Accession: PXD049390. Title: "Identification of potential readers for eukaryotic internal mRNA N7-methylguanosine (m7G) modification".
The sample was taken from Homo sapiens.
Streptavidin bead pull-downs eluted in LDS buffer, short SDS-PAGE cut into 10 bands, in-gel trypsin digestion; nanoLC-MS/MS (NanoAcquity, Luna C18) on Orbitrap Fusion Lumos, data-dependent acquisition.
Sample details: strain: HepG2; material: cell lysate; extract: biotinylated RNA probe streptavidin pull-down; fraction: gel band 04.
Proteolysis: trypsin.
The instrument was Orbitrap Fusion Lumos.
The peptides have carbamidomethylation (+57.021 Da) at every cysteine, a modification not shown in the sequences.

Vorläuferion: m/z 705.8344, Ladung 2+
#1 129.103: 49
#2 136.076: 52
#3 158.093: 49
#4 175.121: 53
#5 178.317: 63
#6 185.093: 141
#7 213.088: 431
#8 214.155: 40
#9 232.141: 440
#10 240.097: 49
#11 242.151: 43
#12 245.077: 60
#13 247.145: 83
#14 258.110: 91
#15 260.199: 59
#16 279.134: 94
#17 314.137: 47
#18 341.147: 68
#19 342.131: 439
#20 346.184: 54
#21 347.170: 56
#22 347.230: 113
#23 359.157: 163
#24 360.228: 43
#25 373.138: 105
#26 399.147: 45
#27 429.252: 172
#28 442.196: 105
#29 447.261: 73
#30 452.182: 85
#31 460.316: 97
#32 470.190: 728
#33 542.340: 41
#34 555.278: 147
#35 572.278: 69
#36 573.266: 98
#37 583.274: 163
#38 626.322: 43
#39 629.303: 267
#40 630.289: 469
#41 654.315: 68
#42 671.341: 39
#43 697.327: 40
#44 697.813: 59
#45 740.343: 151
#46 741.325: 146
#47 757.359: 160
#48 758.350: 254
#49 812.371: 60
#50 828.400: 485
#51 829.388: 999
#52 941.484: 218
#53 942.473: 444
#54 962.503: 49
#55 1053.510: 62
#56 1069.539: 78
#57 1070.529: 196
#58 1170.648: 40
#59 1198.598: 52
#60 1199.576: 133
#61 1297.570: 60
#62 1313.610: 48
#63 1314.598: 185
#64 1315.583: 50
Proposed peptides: {"PDEQIAQGPENGR": "confident, 99%"}
Modifications: none | Chemical formula: C57H91N19O23 | Monoisotopic mass: 1409.6535 Da | Backbone bonds with an ion: 11 of 12 | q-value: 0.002 | Taxon: Homo sapiens | Order not fixed by the main ion series: P9-E10
Fragment annotation: y1-NH3+ (158.093), y1+ (175.121), a2+ (185.093), b2+ (213.088), internal QI-CO (214.155), y2+ (232.141), internal EQ-H2O (240.097), internal QI (242.151), internal DE (245.077), internal EQ (258.110), a3+ (314.137), internal PEN (341.147), b3+ (342.131), y3+ (346.184), internal DEQ (373.138), a4+ (442.196), b4-H2O+ (452.182), b4+ (470.190), a5+ (555.278), y5+ (572.278), b5+ (583.274), y6+ (629.303), b6+ (654.315), prec-NH3++ (697.327), y7+ (757.359), y8+ (828.400), y9+ (941.484), y10+ (1069.539), y12+ (1313.610)